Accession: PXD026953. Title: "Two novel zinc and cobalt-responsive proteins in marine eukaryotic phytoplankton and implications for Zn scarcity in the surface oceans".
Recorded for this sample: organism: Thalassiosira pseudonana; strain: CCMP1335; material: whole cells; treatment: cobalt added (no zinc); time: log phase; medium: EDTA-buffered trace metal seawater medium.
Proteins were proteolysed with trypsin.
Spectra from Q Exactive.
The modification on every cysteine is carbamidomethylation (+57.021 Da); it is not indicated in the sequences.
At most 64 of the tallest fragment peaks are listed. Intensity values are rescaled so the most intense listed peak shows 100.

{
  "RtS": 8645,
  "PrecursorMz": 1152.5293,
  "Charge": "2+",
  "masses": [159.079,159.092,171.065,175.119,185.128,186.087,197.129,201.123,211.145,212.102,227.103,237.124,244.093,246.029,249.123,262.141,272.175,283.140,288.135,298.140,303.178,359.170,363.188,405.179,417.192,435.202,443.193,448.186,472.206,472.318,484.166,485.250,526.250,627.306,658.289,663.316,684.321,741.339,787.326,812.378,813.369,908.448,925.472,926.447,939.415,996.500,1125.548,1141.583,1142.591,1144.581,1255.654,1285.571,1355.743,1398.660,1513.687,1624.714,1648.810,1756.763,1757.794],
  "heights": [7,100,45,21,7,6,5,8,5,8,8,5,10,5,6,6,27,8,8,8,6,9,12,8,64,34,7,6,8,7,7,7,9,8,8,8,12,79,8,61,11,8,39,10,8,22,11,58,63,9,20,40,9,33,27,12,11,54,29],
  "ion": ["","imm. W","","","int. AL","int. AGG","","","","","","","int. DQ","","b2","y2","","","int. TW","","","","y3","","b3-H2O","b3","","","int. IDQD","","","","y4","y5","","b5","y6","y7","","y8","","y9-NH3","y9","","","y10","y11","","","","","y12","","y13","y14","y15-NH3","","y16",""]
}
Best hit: FTWIDQDLCEALAGGTYTDK, 99%
Modifications: only the fixed ones | Chemical formula: C102H150N24O35S | Calculated mass: 2303.0416 Da | Precursor mass error: +1.1 ppm | Explained intensity: 60% | Backbone bonds with an ion: 17 of 19 | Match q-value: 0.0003 | Observed mass: 2303.044 Da